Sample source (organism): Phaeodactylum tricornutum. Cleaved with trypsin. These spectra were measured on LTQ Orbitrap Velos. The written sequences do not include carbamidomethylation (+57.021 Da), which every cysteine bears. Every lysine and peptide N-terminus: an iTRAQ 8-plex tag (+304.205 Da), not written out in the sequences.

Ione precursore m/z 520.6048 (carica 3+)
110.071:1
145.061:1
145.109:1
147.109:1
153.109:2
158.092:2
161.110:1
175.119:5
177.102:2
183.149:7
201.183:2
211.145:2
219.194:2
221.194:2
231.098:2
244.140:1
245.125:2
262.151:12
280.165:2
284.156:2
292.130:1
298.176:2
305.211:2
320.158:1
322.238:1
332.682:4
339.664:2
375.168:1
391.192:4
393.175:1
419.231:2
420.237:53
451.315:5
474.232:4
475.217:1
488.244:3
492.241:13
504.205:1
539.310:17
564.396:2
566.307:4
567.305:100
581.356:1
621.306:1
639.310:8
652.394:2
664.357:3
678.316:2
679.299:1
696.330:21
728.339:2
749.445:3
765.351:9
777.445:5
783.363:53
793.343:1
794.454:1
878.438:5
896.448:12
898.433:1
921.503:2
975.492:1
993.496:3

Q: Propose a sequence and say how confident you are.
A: DFPLSGFTESR
Posterior probability: 99%

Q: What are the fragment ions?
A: y1 +R (175.119), y2 +S (262.151), y3 +E (391.192), y4 +T (492.241), y5 +F (639.310), y5^2 (320.158), y6 +G (696.330), y7 +S (783.363), y8 +L (896.448), y9 +P (993.496), b1 +D (420.237), b2 +F (567.305), b3 +P (664.357), b4 +L (777.445), b6 +SG (921.503), y1-NH3 (158.092), y2-H2O (244.140), y2-NH3 (245.125), y4-H2O (474.232), y4-NH3 (475.217), y6-H2O (678.316), y6-NH3 (679.299), y6-H2O^2 (339.664), y7-H2O (765.351), y8-H2O (878.438), y9-H2O (975.492), y9-H2O^2 (488.244), a2 (539.310), a4 (749.445), int(SG) (145.061), int(PL-CO) (183.149), int(PL) (211.145), int(TE) (231.098), int(PLS-H2O) (280.165), int(SGF) (292.130), int(PLS) (298.176), int(SGFT) (393.175), cleaved tag (305.211)

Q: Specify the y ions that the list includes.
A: y1, y2, y3, y4, y5, y6, y7, y8 and y9.